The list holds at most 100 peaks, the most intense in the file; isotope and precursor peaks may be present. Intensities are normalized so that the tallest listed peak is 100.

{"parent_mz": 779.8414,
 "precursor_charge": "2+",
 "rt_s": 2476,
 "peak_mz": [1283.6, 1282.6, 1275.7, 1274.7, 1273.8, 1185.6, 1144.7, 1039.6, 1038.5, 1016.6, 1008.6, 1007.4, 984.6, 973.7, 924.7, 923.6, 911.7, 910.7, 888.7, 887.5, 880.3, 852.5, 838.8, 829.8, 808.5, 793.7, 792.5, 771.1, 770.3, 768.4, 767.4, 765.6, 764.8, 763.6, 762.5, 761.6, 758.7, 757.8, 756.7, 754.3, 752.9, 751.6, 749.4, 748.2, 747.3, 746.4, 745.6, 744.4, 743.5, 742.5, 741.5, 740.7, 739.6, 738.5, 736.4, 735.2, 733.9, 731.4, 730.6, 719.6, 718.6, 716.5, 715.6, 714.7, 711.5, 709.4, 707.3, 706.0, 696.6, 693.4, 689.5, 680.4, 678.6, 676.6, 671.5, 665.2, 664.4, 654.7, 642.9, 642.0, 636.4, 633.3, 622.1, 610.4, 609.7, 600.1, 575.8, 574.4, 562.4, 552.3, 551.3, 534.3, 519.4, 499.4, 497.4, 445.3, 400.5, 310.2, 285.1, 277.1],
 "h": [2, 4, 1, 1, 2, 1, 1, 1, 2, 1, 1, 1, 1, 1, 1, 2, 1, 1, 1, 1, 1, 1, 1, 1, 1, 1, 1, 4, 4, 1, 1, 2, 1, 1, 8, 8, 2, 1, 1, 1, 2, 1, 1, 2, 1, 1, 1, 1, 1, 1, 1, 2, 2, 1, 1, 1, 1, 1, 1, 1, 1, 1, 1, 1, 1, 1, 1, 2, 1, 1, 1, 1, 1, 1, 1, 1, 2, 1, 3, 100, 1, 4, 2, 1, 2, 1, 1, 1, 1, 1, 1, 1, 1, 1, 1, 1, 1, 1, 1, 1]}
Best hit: FEPM(ox)DANGEELYK (confidence 0.98)
Modified residues: oxidation on M4; Matched intensity: 47%; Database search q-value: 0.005; Source protein: Elongation factor G (fusA, A0A1M5ZRX4); Residues: 524-536; Taxon: Butyrivibrio fibrisolvens; Observed mass: 1557.668 Da; Residues the ladder does not order: F1-E2, P3-K13
Fragment matches: {"642.0": "y11++", "1282.6": "y11", "1283.6": "y11 M+1"}

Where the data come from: The digesting enzyme was trypsin. How were the ions fragmented? By CID. Fragment masses are of low resolution, good to about 0.5 m/z.